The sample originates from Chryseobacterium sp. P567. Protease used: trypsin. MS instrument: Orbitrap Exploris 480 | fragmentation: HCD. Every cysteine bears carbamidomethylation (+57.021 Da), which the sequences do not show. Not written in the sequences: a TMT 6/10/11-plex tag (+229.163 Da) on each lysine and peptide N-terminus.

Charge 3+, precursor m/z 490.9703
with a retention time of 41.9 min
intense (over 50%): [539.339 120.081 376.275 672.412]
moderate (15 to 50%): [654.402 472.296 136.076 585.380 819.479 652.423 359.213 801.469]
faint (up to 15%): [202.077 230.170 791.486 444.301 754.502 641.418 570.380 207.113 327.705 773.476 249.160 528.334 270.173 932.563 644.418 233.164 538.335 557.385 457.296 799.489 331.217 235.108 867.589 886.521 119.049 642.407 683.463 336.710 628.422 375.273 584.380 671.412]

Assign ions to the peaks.
376.275 [y_1 +K], 539.339 [y_2 +Y], 270.173 [y_2^2], 652.423 [y_3 +L], 799.489 [y_4 +F], 886.521 [y_5 +S], 359.213 [b_1 +E], 472.296 [b_2 +I], 585.380 [b_3 +I], 672.412 [b_4 +S], 819.479 [b_5 +F], 932.563 [b_6 +L], 654.402 [b_4-18], 801.469 [b_5-18], 331.217 [a_1], 444.301 [a_2], 557.385 [a_3], 644.418 [a_4], 791.486 [a_5], 207.113 [internal SF-28], 235.108 [internal SF], 120.081 [Imm-F], 136.076 [Imm-Y], 230.170 [intact tag]

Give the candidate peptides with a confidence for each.
EIISFLYK, almost certain

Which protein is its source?
Protein translocase subunit SecA (secA, A0A0N0ZUG3, Chryseobacterium indologenes), residues 1012 to 1019 (other genes whose proteins hold it: 1).

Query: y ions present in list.
y1, y2, y3, y4 and y5.